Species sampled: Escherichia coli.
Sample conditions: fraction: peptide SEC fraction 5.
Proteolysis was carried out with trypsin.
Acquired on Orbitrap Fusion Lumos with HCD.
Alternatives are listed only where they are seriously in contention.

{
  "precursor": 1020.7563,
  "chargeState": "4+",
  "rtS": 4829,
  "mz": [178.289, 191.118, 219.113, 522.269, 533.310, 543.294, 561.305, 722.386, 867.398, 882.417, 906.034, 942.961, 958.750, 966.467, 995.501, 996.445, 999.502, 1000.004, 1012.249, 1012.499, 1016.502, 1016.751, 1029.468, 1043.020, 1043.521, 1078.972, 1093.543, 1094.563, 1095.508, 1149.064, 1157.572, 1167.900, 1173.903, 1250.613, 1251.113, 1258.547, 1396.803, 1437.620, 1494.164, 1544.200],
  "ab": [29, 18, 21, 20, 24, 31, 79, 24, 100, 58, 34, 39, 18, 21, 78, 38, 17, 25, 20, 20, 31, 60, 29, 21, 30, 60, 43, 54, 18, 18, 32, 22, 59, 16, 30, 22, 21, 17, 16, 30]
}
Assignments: 191.118: a2, 219.113: b2, 533.310: a6, 543.294: b6-H2O, 561.305: b6, 867.398: y7, 942.961: y16++, 966.467: y8, 999.502: y17++, 1000.004: y17++ 13C, 1016.502: prec-NH3++++, 1016.751: prec-NH3++++ 13C, 1043.020: y18++, 1043.521: y18++ 13C, 1093.543: y19++, 1095.508: y9, 1149.064: y20-NH3++, 1157.572: y20++, 1173.903: y30+++, 1250.613: y21++, 1251.113: y21++ 13C
Possible identities:
- AFATGLPVFM(+15.99)VNTNTWQTSLSLQSFNLEVPVDDHER (0.90)
Explained intensity: 55%
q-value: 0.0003
Order not shown by the fragments: A1-F2, A3-L6, P7-T15, S21-L27, P30-R36